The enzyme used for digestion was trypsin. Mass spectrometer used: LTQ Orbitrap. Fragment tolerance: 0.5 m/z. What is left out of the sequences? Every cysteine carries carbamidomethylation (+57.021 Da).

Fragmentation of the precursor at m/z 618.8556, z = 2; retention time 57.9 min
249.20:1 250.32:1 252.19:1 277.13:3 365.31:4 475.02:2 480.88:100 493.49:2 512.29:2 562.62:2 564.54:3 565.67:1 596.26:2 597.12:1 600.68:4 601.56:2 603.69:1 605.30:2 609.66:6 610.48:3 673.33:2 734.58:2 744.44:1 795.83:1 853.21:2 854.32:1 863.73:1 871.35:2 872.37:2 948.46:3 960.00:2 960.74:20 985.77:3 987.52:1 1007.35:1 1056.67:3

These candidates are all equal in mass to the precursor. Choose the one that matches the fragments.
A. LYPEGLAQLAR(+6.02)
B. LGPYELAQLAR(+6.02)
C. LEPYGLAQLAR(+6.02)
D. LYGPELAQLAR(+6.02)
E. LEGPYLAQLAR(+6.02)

Option: A; peptide: LYPEGLAQLAR(+6.02). Matching the b and y ions to the spectrum gives 15 for A, 10 for B, 11 for C, 13 for D and 10 for E.

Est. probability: 99%
Peak annotations: 365.31 is y(3), 564.54 is y(5), 734.58 is y(7), 960.74 is y(9), 480.88 is y(9)^2, 562.62 is y(10)^2, 277.13 is b(2), 985.77 is b(9), 1056.67 is b(10), 565.67 is y(5) iso1